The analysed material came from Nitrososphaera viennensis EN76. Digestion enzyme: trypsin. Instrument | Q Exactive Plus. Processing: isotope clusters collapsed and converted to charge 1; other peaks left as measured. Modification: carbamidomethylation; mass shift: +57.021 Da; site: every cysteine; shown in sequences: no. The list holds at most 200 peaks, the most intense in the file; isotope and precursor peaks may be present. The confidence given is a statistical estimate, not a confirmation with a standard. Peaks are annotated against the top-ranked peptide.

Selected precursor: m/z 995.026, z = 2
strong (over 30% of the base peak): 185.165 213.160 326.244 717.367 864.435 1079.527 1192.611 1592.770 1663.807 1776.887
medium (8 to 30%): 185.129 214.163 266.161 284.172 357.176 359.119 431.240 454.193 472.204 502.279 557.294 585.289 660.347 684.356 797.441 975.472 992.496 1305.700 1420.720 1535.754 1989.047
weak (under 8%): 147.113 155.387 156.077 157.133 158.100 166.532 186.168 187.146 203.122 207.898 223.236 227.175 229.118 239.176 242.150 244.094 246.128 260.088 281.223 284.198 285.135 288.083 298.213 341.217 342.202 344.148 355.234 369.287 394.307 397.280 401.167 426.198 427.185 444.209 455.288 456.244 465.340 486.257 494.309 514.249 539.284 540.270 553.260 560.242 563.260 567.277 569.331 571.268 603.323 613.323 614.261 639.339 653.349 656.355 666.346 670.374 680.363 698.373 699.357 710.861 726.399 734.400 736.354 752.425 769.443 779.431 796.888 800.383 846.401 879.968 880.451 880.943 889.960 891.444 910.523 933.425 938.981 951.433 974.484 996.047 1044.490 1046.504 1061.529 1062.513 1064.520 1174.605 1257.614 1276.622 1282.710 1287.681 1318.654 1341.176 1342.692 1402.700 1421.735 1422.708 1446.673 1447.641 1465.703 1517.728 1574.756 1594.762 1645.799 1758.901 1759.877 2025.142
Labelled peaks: 147.11 = y1+ +K, 284.17 = y2+ +H, 431.24 = y3+ +F, 502.28 = y4+ +A, 603.32 = y5+ +T, 660.35 = y6+ +G, 717.37 = y7+ +G, 864.44 = y8+ +F, 992.50 = y9+ +Q, 1079.53 = y10+ +S, 540.27 = y10++, 1192.61 = y11+ +L, 1305.70 = y12+ +L, 653.35 = y12++, 1420.72 = y13+ +D, 710.86 = y13++, 1535.75 = y14+ +D, 1592.77 = y15+ +G, 796.89 = y15++, 1663.81 = y16+ +A, 1776.89 = y17+ +L, 213.16 = b2+ +LV, 326.24 = b3+ +L, 397.28 = b4+ +A, 569.33 = b6+ +GD, 684.36 = b7+ +D, 797.44 = b8+ +L, 910.52 = b9+ +L, 266.16 = y2-H2O+, 699.36 = y7-H2O+, 974.48 = y9-H2O+, 975.47 = y9-NH3+, 1174.61 = y11-H2O+, 1287.68 = y12-H2O+, 1402.70 = y13-H2O+, 1517.73 = y14-H2O+, 1574.76 = y15-H2O+, 1645.80 = y16-H2O+, 1759.88 = y17-NH3+, 666.35 = b7-H2O+, 779.43 = b8-H2O+, 185.17 = a2+, 369.29 = a4+, 769.44 = a8+, 1989.05 = precursor+, 157.13 = int(LA-CO), 185.13 = int(LA), 227.18 = int(LL), 229.12 = int(DL), 242.15 = int(LAG), 244.09 = int(AGD), 284.20 = int(VLA), 285.14 = int(FH), 288.08 = int(GDD), 341.22 = int(VLAG), 342.20 = int(DLL), 344.15 = int(DDL), 357.18 = int(LAGD), 359.12 = int(AGDD), 401.17 = int(GDDL), 186.17 = a2+ isotope, 214.16 = b2+ isotope, 1421.74 = y13+ isotope
Candidates: {"LVLAGDDLLSQFGGTAFHK": "high"}
Modified residues: none | Formula: C91H141N23O27 | Calculated monoisotopic mass: 1988.0367 Da | Bonds covered: 17 of 18 | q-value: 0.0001 | Protein match: Putative myo-inositol-1-phosphate synthase (NVIE_008100, A0A060HP99) | Organism: Nitrososphaera viennensis